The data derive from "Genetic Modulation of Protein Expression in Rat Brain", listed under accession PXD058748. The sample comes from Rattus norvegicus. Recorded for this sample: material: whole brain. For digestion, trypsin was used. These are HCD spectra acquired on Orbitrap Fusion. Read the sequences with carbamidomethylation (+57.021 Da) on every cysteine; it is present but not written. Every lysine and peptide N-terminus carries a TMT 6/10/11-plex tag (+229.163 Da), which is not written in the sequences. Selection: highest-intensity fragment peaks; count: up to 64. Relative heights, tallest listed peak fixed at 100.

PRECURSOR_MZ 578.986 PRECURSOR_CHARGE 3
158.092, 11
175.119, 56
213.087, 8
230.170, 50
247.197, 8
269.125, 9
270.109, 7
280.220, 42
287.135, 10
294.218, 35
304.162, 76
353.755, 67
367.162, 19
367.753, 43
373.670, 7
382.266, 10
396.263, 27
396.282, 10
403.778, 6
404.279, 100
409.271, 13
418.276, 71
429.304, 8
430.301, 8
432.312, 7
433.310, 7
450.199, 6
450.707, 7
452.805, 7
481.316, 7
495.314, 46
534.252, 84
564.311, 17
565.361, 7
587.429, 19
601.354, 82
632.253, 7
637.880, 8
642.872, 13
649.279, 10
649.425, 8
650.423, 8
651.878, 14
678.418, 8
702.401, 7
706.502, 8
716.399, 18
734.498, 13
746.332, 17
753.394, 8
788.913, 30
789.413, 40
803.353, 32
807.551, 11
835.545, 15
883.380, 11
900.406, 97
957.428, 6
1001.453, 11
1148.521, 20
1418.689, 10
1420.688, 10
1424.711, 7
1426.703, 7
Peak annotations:
158.09,y1-NH3+
175.12,y1+
213.09,int. PD
230.17,whole tag
270.11,int. GPD
287.14,y2-NH3+
294.22,b1++
304.16,y2+
367.16,int. PGPD
367.75,b2++
373.67,y6++
409.27,b3-H2O++
418.28,b3++
450.71,y8++
495.31,b5++
534.25,y4+
587.43,b1+
601.35,b7++
632.25,y5-NH3+
642.87,b8-H2O++
649.28,y5+
651.88,b8++
706.50,a2+
716.40,b9++
734.50,b2+
746.33,y6+
803.35,y7+
807.55,a3+
835.55,b3+
883.38,y8-NH3+
900.41,y8+
1001.45,y9+
1148.52,y10+
Call: KFTPGPDTEER
Conf.: almost certain, 99%
PTMs: only the fixed ones
Chemical formula: C71[13C]8H125N17[15N]2O24
Monoisotopic mass: 1733.9354 Da
Matched intensity: 65%
Protein's organism: Rattus norvegicus